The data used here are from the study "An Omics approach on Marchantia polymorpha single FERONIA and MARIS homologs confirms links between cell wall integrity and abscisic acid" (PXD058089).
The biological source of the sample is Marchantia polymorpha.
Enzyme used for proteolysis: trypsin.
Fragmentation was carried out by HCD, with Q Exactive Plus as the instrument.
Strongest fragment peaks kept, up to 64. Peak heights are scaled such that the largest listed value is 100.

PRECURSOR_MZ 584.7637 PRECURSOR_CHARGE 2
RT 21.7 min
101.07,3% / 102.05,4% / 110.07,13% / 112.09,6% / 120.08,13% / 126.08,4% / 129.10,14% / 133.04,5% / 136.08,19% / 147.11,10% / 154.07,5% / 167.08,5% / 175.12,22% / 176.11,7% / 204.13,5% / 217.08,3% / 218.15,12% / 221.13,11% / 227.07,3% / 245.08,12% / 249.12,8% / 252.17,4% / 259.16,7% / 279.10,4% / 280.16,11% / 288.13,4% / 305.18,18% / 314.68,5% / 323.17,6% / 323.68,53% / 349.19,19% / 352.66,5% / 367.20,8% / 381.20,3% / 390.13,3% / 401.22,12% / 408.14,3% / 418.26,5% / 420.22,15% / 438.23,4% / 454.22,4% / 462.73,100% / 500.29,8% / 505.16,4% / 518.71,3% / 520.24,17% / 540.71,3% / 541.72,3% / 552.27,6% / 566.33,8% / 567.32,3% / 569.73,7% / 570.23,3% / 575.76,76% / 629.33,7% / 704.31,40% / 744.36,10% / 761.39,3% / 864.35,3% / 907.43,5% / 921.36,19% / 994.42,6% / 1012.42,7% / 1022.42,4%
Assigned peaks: y1 +R at 175.12, y4^2 +VSR at 259.16, y5^2 +E at 323.68, y6 +D at 761.39, y6^2 at 381.20, y7^2 +Y at 462.73, y8^2 +D at 520.24, b2 +ED at 245.08, b3 +Y at 408.14, b8 at 994.42, y3-NH3 at 401.22, y4-NH3 at 500.29, y5-NH3 at 629.33, y5-H2O^2 at 314.68, y6-NH3 at 744.36, y7-NH3 at 907.43, b2-H2O at 227.07, b3-H2O at 390.13, b4-H2O at 505.16, a1 at 102.05, a2 at 217.08, parent-H2O^2 at 575.76, DY internal at 279.10, Imm-R-NH3 at 112.09, Imm-Y at 136.08
Best candidate: EDYDEVSRR 0.99
Modified residues: none
Formula: C47H73N15O20
Monoisotopic mass: 1167.5156 Da
Precursor mass error: -2.4 ppm
Observed mass: 1167.513 Da